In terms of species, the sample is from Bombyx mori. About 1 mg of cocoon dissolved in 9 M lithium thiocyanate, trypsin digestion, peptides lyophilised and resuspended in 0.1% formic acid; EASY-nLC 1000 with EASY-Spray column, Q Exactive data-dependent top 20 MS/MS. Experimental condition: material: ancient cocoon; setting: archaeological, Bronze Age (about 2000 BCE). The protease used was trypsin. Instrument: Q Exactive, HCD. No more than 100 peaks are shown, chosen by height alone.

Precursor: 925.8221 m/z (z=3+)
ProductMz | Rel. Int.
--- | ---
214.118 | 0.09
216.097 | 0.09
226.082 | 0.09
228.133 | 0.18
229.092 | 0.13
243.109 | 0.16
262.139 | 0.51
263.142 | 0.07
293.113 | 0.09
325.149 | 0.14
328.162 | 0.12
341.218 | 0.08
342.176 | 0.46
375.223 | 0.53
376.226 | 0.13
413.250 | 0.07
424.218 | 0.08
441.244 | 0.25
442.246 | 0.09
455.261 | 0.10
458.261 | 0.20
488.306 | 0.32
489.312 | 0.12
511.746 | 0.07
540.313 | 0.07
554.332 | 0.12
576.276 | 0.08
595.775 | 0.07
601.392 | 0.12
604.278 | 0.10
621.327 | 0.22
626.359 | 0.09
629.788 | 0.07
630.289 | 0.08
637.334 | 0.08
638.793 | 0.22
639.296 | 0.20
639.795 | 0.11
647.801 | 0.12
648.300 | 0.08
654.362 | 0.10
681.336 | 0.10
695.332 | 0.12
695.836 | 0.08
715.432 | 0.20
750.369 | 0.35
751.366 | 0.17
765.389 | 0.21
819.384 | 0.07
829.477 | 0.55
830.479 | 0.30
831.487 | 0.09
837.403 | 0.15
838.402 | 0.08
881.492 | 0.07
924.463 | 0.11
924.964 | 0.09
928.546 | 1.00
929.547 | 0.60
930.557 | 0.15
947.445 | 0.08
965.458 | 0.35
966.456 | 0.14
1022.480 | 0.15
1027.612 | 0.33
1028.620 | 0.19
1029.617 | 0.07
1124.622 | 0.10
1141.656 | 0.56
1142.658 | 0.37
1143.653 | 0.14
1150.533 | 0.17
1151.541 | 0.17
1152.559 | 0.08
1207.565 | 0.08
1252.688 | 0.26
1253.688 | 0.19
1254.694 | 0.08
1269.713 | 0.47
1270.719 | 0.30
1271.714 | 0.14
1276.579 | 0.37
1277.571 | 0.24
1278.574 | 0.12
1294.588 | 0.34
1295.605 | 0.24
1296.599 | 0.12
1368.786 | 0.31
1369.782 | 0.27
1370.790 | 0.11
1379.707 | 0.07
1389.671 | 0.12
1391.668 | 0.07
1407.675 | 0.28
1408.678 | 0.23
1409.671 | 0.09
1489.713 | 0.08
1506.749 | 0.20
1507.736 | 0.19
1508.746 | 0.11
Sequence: KSLEYESQGQGSIVQNVVNNLIIDK - firm
Mods: none
Monoisotopic mass: 2774.4450 Da
Precursor error: -0.2 ppm
Share of listed intensity explained: 87%
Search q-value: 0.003
Stretches of unproven order: K1-E4, D24-K25
Assignments:
214.118: internal-NV
216.097: internal-SQ
228.133: internal-VQ
229.092: internal-NN
243.109: internal-QN
262.139: y2
263.142: y2 M+1
293.113: internal-EY
328.162: internal-VNN
341.218: internal-IVQ
342.176: internal-VQN
375.223: y3
376.226: y3 M+1
441.244: internal-VQNV
442.246: internal-VQNV M+1
455.261: internal-IVQN
458.261: b4
488.306: y4
489.312: y4 M+1
511.746: b9++
595.775: b11-NH3++
601.392: y5
604.278: b11++
621.327: b5
626.359: y11-H2O++
638.793: b12-H2O++
639.296: b12-H2O++ M+1
639.795: b12-H2O++ M+2
647.801: b12++
648.300: b12++ M+1
695.332: b13-H2O++
695.836: b13-H2O++ M+1
715.432: y6
750.369: b6
751.366: b6 M+1
819.384: b7-H2O
829.477: y7
830.479: y7 M+1
831.487: y7 M+2
837.403: b7
838.402: b7 M+1
928.546: y8
929.547: y8 M+1
930.557: y8 M+2
947.445: b8-H2O
965.458: b8
966.456: b8 M+1
1022.480: b9
1027.612: y9
1028.620: y9 M+1
1029.617: y9 M+2
1124.622: y10-NH3
1141.656: y10
1142.658: y10 M+1
1143.653: y10 M+2
1150.533: b10
1151.541: b10 M+1
1207.565: b11
1252.688: y11-NH3
1253.688: y11-NH3 M+1
1254.694: y11-NH3 M+2
1269.713: y11
1270.719: y11 M+1
1271.714: y11 M+2
1276.579: b12-H2O
1277.571: b12-H2O M+1
1278.574: b12-H2O M+2
1294.588: b12
1368.786: y12
1369.782: y12 M+1
1370.790: y12 M+2
1389.671: b13-H2O
1407.675: b13
1408.678: b13 M+1
1409.671: b13 M+2
1489.713: b14-NH3
1506.749: b14